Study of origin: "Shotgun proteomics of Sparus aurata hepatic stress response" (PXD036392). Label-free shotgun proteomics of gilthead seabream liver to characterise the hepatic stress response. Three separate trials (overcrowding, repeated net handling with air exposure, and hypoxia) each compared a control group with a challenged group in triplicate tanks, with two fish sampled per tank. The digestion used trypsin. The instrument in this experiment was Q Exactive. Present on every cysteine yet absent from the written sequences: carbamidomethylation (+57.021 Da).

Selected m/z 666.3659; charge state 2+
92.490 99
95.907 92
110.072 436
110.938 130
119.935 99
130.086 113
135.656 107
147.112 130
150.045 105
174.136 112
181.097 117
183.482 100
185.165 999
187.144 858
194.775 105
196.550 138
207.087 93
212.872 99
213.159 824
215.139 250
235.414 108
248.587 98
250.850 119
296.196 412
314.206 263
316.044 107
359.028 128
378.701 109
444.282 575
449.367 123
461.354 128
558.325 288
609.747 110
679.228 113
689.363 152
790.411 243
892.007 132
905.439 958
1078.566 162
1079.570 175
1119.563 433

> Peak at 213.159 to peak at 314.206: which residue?
With a residue mass of 101.048, threonine (T) matches the gap of 101.047.

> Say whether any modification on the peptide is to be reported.
Modifications to report: none.

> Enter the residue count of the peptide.
Length: 12 residues.

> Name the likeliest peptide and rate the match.
#1 VLTIDTMNPTVK (99%)

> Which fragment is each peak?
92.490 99 n/a
95.907 92 n/a
110.072 436 n/a
110.938 130 n/a
119.935 99 n/a
130.086 113 y1-NH3
135.656 107 n/a
147.112 130 y1
150.045 105 n/a
174.136 112 n/a
181.097 117 n/a
183.482 100 n/a
185.165 999 a2
187.144 858 int LT-CO
194.775 105 n/a
196.550 138 n/a
207.087 93 n/a
212.872 99 n/a
213.159 824 b2
215.139 250 int LT
235.414 108 n/a
248.587 98 n/a
250.850 119 n/a
296.196 412 b3-H2O
314.206 263 b3
316.044 107 n/a
359.028 128 n/a
378.701 109 n/a
444.282 575 y4
449.367 123 n/a
461.354 128 n/a
558.325 288 y5
609.747 110 n/a
679.228 113 n/a
689.363 152 y6
790.411 243 y7
892.007 132 n/a
905.439 958 y8
1078.566 162 n/a
1079.570 175 n/a
1119.563 433 y10

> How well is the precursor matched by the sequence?
The error is +0.5 ppm, given a calculated m/z of 666.3656.

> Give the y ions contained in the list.
y1, y4, y5, y6, y7, y8 and y10.